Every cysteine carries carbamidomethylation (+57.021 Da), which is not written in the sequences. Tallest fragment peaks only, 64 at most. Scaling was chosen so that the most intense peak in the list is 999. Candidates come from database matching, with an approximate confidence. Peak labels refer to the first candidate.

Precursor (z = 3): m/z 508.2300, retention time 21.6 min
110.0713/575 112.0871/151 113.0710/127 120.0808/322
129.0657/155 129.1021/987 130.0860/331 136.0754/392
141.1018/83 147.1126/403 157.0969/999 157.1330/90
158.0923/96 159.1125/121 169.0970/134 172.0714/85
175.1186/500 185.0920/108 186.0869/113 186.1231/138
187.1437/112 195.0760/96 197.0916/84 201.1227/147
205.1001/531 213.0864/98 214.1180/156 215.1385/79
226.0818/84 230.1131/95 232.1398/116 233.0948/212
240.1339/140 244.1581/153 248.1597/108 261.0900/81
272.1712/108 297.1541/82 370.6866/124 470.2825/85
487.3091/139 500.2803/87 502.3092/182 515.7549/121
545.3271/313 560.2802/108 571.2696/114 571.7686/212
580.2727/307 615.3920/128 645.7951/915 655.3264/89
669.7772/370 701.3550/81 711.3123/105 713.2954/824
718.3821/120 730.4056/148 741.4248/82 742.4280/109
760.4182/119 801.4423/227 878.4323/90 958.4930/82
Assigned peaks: {"175.12": "y1+", "232.14": "y2+", "487.31": "y4+", "244.16": "y4++", "515.75": "y9++", "580.27": "y10++", "645.80": "y11++", "711.31": "y12++", "233.09": "b2+", "158.09": "y1-NH3+", "470.28": "y4-NH3+", "571.27": "y10-H2O++", "205.10": "a2+", "112.09": "Imm-R-NH3"}
Candidate sequences:
1. TMMEQNGEDVRGR - 99%
Molecular formula: C58H99N21O23S2; Theoretical neutral mass: 1521.6664 Da; Intensity explained: 26%; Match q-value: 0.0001; Stretches of unproven order: Q5-D9, V10-R11

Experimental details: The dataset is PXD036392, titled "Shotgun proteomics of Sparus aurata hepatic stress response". The sample analysed here came from Sparus aurata. Experimental condition: material: liver; trial: overcrowding; time: 54 days. Protease for the digest: trypsin. MS instrument: Q Exactive.